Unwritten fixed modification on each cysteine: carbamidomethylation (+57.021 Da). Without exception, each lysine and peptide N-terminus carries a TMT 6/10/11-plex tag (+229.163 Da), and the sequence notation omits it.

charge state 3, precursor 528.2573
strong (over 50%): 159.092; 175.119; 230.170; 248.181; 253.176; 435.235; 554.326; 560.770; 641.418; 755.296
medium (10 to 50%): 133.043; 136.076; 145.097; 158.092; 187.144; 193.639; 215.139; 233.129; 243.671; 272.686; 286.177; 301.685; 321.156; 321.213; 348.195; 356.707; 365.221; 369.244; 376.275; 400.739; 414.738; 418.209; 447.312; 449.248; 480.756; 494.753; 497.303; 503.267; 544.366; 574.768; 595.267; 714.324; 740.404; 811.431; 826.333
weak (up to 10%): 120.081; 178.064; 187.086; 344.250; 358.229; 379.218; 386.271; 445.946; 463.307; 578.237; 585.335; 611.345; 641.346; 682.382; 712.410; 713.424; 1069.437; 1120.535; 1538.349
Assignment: RQGWACCPYR (prob. 99%)
PTMs: only the fixed ones
Elemental formula: C65[13C]4H104N21[15N]O17S2
Error: +0.3 ppm
From protein: Progranulin (GRN, P28799)
Position in protein: 538-547
Protein's organism: Homo sapiens
Neutral mass: 1581.750 Da
Termini: one end was not made by the enzyme
Order taken from the database: P8-Y9
Peak assignments: imm. C(cam) 133.043 | imm. Y 136.076 | y(1)-NH3 158.092 | imm. W 159.092 | y(1) 175.119 | b(1)^2 193.639 | cleaved tag 230.170 | b(3)^2 286.177 | y(2)-NH3 321.156 | b(4)^2 379.218 | b(1) 386.271 | b(5)^2 414.738 | y(3)-NH3 418.209 | y(3) 435.235 | b(6)^2 494.753 | b(2)-NH3 497.303 | b(3)-NH3 554.326 | b(7)^2 574.768 | y(4)-NH3 578.237 | y(4) 595.267 | b(4)-NH3 740.404 | y(5) 755.296 | y(6) 826.333 | y(8) 1069.437

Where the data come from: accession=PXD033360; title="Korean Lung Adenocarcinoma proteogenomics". Sampled organism(s): Homo sapiens. Sample details: material: lung tissue; clinical group: never-smoker lung adenocarcinoma without EGFR or ALK alteration; extract: tryptic peptides, high-pH reversed-phase fraction, global proteome; fraction: 18. The digest was prepared with trypsin. The peptide ions were fragmented by HCD; the mass spectrometer was Q Exactive.